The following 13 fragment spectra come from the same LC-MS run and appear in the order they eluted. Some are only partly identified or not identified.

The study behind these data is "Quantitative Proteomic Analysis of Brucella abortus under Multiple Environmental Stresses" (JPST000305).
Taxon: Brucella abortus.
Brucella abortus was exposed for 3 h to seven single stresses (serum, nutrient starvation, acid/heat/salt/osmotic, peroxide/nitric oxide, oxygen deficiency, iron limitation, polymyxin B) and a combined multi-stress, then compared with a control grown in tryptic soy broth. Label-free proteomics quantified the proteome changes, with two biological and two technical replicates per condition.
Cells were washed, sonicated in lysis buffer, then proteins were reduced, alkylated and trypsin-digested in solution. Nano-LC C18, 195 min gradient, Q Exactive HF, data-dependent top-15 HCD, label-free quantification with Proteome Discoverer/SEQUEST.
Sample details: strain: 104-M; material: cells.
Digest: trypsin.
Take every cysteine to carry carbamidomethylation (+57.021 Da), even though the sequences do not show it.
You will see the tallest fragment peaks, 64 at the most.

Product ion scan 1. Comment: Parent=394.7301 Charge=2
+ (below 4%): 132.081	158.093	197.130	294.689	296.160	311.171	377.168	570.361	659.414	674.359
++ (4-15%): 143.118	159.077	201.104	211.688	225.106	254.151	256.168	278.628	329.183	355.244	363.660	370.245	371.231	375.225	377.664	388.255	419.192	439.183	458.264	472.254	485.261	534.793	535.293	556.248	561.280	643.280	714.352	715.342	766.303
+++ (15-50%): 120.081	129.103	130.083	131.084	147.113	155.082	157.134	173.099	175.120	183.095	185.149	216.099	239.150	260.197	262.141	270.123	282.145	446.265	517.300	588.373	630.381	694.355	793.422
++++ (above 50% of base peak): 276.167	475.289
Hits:
- EALSQLK, secure, 98%
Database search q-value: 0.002; From protein: Transcriptional regulator, GntR family (BruAb2_0023, Q57A59); Observed mass: 787.446 Da
Interpreted peaks:
- 475.289: y4
- 588.373: y5
- 260.197: y2
- 147.113: y1
- 129.103: y1-H2O
- 329.183: int. LSQ
- 371.231: y3-NH3
- 388.255: y3
- 458.264: y4-NH3
- 370.245: y3-H2O
- 311.171: int. LSQ-H2O
- 659.414: y6
- 570.361: y5-H2O
- 296.160: b3-H2O
- 294.689: y5^2+

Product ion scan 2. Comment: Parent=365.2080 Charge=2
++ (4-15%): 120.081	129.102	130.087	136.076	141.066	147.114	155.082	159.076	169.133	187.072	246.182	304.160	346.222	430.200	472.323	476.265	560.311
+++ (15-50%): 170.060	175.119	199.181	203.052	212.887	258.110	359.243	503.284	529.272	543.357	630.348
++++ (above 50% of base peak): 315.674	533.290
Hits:
- VPGMIGR, probable, 85%
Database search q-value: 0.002; From protein: ATP synthase subunit b 2 (atpF2, Q2YMC4); Observed mass: 728.401 Da
Interpreted peaks:
- 533.290: y5
- 315.674: y6^2+
- 630.348: y6
- 175.119: y1
- 476.265: y4
- 155.082: int. PG
- 169.133: a2

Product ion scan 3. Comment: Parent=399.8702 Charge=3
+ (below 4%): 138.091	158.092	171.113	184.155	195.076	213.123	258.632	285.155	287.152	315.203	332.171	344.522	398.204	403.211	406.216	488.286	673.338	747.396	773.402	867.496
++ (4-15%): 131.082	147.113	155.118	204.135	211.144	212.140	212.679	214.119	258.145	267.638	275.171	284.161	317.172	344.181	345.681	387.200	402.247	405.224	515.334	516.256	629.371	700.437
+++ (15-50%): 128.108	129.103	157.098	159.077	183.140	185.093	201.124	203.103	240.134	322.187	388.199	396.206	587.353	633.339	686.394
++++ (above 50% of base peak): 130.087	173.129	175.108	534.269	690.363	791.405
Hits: no reliable match
Observed mass: 1196.589 Da

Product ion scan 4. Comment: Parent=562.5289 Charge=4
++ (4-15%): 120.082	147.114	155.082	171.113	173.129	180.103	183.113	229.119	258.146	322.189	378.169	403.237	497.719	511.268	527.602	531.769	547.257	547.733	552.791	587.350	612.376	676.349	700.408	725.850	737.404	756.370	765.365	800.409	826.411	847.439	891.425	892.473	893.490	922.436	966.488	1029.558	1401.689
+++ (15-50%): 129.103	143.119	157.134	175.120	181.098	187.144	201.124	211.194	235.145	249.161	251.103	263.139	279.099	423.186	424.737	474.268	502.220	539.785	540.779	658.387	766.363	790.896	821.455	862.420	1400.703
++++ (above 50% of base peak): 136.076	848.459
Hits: no peptide assigned
Observed mass: 2246.086 Da

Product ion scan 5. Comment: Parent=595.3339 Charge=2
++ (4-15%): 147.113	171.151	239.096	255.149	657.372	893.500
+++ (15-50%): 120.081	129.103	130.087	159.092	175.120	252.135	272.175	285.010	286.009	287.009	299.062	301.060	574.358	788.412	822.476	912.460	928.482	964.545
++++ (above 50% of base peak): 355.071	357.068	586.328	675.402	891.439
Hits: unidentified
Observed mass: 1188.653 Da

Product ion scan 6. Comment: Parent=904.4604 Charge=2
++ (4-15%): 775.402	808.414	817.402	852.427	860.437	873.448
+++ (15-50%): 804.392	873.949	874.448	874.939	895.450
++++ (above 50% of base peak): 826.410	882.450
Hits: unidentified
Observed mass: 1806.906 Da

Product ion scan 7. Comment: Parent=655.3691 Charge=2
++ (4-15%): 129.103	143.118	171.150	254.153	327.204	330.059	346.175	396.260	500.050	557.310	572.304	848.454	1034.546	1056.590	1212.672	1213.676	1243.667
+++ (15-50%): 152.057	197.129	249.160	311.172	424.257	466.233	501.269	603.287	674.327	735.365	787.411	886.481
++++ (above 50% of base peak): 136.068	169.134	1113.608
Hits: no reliable match
Observed mass: 1308.724 Da
Some peaks fit a peptide that may have been co-isolated: YLSVLYAPQEK (2+, m/z 655.86): y4 501.269, y5 572.304, y6 735.365, y7 848.454, y9 1034.546

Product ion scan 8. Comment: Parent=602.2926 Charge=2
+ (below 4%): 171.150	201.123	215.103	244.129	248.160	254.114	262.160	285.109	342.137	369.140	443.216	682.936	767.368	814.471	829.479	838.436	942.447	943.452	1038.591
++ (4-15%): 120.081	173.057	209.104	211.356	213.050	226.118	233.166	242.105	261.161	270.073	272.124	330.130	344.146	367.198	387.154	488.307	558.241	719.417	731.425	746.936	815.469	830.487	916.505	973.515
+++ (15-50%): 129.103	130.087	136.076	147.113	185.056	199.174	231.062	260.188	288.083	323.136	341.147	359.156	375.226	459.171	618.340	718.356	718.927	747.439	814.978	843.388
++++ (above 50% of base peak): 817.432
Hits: none found
Observed mass: 1202.571 Da
Some peaks fit a peptide that may have been co-isolated: AHASTEGLAHVLPAFAGR (3+, m/z 602.32): b2 209.104, y6 618.340, y7 731.425, b8 767.368, y8 830.487, y10 1038.591

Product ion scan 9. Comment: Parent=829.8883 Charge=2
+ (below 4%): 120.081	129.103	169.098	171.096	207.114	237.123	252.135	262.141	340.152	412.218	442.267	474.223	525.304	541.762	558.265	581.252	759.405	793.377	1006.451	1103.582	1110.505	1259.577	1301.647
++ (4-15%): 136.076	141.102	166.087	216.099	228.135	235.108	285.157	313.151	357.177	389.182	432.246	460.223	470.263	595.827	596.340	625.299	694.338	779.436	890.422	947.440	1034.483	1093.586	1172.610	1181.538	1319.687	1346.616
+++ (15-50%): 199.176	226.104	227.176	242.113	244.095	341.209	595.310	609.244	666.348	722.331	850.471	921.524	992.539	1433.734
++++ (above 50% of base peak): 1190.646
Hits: unidentified
Observed mass: 1657.762 Da

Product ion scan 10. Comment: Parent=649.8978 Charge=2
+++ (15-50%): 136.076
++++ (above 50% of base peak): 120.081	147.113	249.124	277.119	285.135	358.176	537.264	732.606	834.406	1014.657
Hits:
- FHNLLTISILK, uncertain, 60%
Observed mass: 1297.781 Da
Interpreted peaks:
- 285.135: b2
- 120.081: imm. F
- 1014.657: y9
- 147.113: y1

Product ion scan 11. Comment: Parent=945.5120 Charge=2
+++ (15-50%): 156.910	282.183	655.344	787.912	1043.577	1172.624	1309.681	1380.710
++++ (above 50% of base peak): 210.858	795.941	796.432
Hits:
- DALPLAHELQNVTAIER, probable, 90%
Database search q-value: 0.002; From protein: TPR domain protein (BruAb1_0425, Q57EW3); Observed mass: 1889.009 Da
Interpreted peaks:
- 795.941: y14^2+
- 1309.681: y11
- 655.344: y11^2+
- 1172.624: y10
- 1043.577: y9
- 1380.710: y12
- 282.183: int. ALP

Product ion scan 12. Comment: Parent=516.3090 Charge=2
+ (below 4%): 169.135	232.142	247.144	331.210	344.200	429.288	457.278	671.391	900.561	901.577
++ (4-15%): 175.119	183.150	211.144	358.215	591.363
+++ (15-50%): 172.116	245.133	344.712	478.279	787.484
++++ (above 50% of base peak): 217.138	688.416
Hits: no reliable match
Observed mass: 1030.603 Da

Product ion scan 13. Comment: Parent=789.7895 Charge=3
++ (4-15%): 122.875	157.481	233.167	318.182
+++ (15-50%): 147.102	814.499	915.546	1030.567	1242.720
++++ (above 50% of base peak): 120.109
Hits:
- GIFIEGPAQIVLVDTPGIFRPK, uncertain, 60%
Observed mass: 2366.347 Da
Interpreted peaks:
- 1242.720: y11
- 915.546: y8
- 1030.567: y9
- 814.499: y7
- 318.182: b3